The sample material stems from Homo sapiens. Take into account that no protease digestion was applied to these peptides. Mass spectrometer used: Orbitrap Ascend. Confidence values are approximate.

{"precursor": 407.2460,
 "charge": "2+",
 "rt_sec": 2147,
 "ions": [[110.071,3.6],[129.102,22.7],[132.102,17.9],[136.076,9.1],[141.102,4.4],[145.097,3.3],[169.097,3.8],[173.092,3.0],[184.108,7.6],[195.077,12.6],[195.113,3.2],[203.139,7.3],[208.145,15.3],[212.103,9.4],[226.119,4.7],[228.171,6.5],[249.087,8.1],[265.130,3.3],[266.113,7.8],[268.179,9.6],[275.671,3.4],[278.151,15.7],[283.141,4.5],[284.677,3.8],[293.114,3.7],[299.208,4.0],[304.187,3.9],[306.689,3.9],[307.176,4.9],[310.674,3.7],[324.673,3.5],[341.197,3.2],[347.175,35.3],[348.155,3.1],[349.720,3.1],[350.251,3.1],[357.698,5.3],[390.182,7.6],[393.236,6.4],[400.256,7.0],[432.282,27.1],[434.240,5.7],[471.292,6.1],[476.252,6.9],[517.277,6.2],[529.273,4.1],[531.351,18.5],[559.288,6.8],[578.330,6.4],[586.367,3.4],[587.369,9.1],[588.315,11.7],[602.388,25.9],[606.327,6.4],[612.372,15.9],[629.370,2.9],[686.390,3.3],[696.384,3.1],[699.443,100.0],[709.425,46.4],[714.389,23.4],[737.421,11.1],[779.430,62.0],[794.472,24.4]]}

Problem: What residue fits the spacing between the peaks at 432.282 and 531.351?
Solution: Peak-to-peak difference 99.069; matches valine (V), residue mass 99.068.

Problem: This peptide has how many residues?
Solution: 8 residues in total.

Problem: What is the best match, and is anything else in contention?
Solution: NPAVKTAL
Assignment confidence: very high

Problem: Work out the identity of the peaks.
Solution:
699.443: y7
432.282: y4
602.388: y6
531.351: y5
132.102: y1
195.077: b2-NH3
212.103: b2
266.113: b3-NH3
184.108: a2
203.139: y2
400.256: int(AVKT)
283.141: b3
299.208: int(AVK)
304.187: y3
265.130: b3-H2O

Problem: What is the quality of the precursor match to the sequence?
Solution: Calc. m/z 407.2451, error +2.3 ppm.